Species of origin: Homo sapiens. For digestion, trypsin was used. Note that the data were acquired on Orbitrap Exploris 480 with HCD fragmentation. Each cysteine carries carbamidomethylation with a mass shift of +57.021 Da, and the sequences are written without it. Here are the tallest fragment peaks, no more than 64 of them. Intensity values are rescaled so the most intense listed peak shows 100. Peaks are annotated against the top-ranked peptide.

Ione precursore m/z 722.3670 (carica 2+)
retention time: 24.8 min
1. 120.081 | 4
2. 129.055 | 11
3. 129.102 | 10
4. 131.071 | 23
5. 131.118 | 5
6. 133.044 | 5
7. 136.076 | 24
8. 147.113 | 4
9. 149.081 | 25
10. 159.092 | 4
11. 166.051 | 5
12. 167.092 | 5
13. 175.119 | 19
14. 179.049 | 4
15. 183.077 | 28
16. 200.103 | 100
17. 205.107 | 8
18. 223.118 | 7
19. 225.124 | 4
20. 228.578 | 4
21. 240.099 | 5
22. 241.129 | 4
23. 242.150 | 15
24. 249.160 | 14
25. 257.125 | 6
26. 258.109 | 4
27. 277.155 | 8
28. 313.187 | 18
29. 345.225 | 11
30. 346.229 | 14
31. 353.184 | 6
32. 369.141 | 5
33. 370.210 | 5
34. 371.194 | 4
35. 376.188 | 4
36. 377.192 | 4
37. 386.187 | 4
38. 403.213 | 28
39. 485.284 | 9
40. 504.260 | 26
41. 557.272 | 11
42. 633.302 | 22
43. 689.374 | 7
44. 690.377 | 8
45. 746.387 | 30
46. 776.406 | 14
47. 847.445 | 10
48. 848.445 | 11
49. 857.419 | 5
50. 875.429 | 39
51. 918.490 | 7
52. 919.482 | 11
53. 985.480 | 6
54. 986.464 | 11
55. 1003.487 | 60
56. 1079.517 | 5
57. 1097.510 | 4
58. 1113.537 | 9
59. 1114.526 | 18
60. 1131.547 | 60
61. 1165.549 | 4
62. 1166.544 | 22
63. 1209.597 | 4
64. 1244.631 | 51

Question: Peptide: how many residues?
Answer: 12 residues in total.

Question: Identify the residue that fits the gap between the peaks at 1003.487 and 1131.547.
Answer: Between the peaks lies a gap of 128.060, matching glutamine (Q), for which the residue mass is 128.059.

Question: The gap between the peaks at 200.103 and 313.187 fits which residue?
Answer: Gap 113.084: leucine or isoleucine (L/I), residue mass 113.084.

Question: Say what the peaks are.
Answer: y_1 at 175.119 | y_3 at 403.213 | y_4 at 504.260 | y_5 at 633.302 | y_6 at 746.387 | y_7 at 875.429 | y_8 at 1003.487 | y_9 at 1131.547 | y_10 at 1244.631 | b_2 at 200.103 | b_3 at 313.187 | y_3-NH3 at 386.187 | y_7-H2O at 857.419 | y_8-H2O at 985.480 | y_8-NH3 at 986.464 | y_9-H2O at 1113.537 | y_9-NH3 at 1114.526 | y_9-H2O^2 at 557.272 | b_2-NH3 at 183.077 | internal-QE-H2O at 240.099 | internal-QI at 242.150 | internal-QQ at 257.125 | internal-QE at 258.109 | internal-QEL-H2O at 353.184 | internal-QIQ at 370.210 | internal-QEL at 371.194

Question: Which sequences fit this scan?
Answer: AQIQQELETPMR 99%

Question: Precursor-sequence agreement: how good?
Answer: The deviation from the calculated m/z of 722.3667 is +0.5 ppm.

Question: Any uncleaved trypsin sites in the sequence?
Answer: There are none.

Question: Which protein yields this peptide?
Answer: Centrosomal protein of 83 kDa (CEP83, Q9Y592), residues 120 to 131.